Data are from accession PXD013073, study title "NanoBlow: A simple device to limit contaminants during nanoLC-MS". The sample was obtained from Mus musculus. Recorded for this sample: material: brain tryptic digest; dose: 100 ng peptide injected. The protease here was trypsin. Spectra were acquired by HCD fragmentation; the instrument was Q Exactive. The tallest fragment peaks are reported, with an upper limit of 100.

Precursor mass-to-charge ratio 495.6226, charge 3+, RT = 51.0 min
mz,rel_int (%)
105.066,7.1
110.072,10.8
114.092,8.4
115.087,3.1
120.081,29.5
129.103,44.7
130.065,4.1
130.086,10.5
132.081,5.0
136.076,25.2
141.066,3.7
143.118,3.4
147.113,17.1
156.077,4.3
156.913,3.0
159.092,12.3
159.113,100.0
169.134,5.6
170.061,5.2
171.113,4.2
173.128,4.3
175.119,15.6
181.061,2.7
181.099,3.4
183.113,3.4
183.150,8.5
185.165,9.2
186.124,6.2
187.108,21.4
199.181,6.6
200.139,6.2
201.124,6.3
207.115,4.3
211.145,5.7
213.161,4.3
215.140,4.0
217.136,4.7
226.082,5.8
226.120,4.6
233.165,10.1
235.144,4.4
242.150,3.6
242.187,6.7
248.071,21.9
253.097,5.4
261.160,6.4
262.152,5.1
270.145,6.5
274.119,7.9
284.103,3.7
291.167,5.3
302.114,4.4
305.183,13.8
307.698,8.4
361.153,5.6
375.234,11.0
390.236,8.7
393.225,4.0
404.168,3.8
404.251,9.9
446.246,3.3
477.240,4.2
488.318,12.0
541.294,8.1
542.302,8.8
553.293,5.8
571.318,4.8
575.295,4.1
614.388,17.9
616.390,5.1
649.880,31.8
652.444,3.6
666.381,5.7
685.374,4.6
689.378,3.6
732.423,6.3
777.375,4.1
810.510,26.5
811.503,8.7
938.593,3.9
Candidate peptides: {"SVSC[+57.0215]LKPVPIVGTK": "99%"}
Matched intensity: 40% | Cleavages seen: 6 of 13 | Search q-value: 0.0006 | Order not shown by the fragments: S1-V2, S3-K6, P7-V8, P9-I10, G12-T13
Peak labels:
- 147.11: y1
- 305.18: y3
- 404.25: y4
- 614.39: y6
- 307.70: y6^2
- 810.51: y8
- 649.88: y12^2
- 187.11: b2
- 129.10: y1-H2O
- 130.09: y1-NH3
- 159.11: a2
- 361.15: int. SC[+57.0215]L